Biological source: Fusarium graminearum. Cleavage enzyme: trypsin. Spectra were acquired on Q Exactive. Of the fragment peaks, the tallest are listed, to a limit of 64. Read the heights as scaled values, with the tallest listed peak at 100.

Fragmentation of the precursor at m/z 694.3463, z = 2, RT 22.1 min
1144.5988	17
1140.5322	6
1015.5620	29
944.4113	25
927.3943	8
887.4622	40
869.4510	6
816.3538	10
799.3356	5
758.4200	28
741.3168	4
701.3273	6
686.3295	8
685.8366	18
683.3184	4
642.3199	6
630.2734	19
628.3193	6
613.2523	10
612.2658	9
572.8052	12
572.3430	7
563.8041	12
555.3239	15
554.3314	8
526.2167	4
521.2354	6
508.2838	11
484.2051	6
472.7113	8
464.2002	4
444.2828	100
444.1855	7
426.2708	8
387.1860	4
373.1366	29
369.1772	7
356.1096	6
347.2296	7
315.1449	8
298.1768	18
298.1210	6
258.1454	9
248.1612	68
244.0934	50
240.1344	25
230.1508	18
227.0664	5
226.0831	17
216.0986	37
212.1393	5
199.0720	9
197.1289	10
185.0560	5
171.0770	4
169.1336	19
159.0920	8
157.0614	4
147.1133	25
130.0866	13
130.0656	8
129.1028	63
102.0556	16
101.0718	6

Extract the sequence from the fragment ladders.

The precursor at m/z 694.3463, charge 2+, has a neutral mass of 1386.678 Da.

Stepping through the y ions from the C-terminus, beginning from water plus a proton (19.018):
y1 147.1133: +128.0955 = K
y2 248.1612: +101.0479 = T
y3 347.2296: +99.0684 = V
y4 444.2828: +97.0532 = P
y5 572.3430: +128.0602 = Q
y6 758.4200: +186.0770 = W
y7 887.4622: +129.0422 = E
y8 1015.5620: +128.0998 = K
y9 1144.5988: +129.0368 = E
Beyond the last y ion, up to the whole peptide (MH+): 243.09 = a gap that fits D + Q, or E + N, or G + W (order open)

Start at 1.007 (a proton) and follow the b series from the N-terminus:
b2 244.0934: +243.0861 = a gap that fits D + Q, or E + N, or G + W (order open)
b3 373.1366: +129.0432 = E
b5 630.2734: +257.1368 = a gap that fits E + K, or R + T (order open)
b6 816.3538: +186.0804 = W
b7 944.4113: +128.0575 = Q
b9 1140.5322: +196.1209 = a gap that fits P + V (order open)
(MH+ - H2O) less the final b ion: 229.14 = a gap that fits K + T (order open)

These singly charged ions give only part of the sequence: [243.0861]EKEWQPVTK.

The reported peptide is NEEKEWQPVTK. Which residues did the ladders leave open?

NE accounts for the 243.0861 gap (calc. 243.086).
The whole peptide comes to 1386.678 Da, against 1386.678 measured.

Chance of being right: 99%
Fragment ions: y1 147.1133; y2 248.1612; y3 347.2296; y4 444.2828; y5 572.3430; y6 758.4200; y7 887.4622; y8 1015.5620; y8(2+) 508.2838; y9 1144.5988; y9(2+) 572.8052; b2 244.0934; b3 373.1366; b5 630.2734; b6 816.3538; b7 944.4113; b7(2+) 472.7113; b8(2+) 521.2354; b9 1140.5322; y1-H2O 129.1028; y1-NH3 130.0866; y2-H2O 230.1508; y4-H2O 426.2708; y5-H2O 554.3314; y7-H2O 869.4510; y9-H2O(2+) 563.8041; y10-H2O(2+) 628.3193; b2-H2O 226.0831; b2-NH3 227.0664; b3-NH3 356.1096; b4-NH3 484.2051; b5-H2O 612.2658; b5-NH3 613.2523; b6-NH3 799.3356; b7-NH3 927.3943; b7-NH3(2+) 464.2002; a2 216.0986; p-NH3(2+) 685.8366; internal PV-CO 169.1336; internal PV 197.1289; internal EK-H2O 240.1344; internal EK 258.1454; internal PVT 298.1768; internal WQ 315.1449; internal EEK-H2O 369.1772; internal EEK 387.1860; internal EWQ 444.1855; immonium Q 101.0718; immonium E 102.0556; immonium W 159.0920